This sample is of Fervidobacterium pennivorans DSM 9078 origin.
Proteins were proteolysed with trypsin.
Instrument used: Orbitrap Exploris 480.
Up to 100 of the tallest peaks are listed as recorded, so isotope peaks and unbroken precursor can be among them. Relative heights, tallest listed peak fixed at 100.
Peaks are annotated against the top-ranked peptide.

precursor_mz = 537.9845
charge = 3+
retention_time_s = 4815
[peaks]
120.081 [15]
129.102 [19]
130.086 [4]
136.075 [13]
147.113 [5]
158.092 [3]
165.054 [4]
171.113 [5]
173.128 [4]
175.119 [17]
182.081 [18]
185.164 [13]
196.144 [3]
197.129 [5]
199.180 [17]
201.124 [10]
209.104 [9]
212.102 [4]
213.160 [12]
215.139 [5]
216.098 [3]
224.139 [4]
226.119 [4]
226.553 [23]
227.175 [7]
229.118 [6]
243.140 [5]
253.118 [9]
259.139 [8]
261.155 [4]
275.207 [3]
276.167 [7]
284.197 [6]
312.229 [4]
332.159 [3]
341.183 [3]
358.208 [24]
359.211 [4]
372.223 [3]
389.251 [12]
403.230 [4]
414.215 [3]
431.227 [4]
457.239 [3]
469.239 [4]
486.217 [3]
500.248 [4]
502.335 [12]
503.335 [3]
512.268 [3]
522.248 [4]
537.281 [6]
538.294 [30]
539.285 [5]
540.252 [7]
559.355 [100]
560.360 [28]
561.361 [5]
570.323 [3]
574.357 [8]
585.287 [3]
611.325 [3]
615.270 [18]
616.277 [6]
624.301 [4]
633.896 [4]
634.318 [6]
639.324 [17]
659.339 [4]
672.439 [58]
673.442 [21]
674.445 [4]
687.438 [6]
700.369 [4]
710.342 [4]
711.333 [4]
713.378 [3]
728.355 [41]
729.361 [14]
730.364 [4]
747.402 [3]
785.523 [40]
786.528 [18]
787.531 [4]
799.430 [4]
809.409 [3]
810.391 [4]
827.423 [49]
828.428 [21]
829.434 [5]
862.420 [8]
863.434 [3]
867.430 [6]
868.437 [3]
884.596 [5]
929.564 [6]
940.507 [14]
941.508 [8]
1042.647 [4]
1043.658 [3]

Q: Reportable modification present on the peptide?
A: No, there is none to report.

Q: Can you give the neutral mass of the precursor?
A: Applying (m/z − 1.00728) × 3 yields 1610.932 Da.

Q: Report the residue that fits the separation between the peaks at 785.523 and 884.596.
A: It works out to 99.073, which fits valine (V) (residue mass 99.068).

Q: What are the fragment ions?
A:
mz,ion
158.092,y1-NH3
171.113,int(IG)
175.119,y1
185.164,int(LV-CO)
197.129,int(IT-H2O)
199.180,int(II-CO)
201.124,int(DL-CO)
213.160,int(LV)
215.139,int(IT)
226.119,b2-NH3
227.175,int(II)
229.118,int(DL)
259.139,y2-NH3
276.167,y2
284.197,int(IIG)
372.223,y3-NH3
389.251,y3
414.215,b8^2
500.248,b5
502.335,y4
503.335,y4 isotope
559.355,y5
560.360,y5 isotope
561.361,y5 2nd isotope
615.270,b6
616.277,b6 isotope
672.439,y6
673.442,y6 isotope
674.445,y6 2nd isotope
710.342,b7-H2O
711.333,b7-NH3
728.355,b7
729.361,b7 isotope
730.364,b7 2nd isotope
785.523,y7
786.528,y7 isotope
787.531,y7 2nd isotope
799.430,a8
809.409,b8-H2O
810.391,b8-NH3
827.423,b8
828.428,b8 isotope
829.434,b8 2nd isotope
884.596,y8
940.507,b9
941.508,b9 isotope

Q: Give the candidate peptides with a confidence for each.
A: {"NKGAEDLVIIGIITR": "99%"}

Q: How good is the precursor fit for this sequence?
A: Calculated m/z 537.9858 implies an error of -2.4 ppm.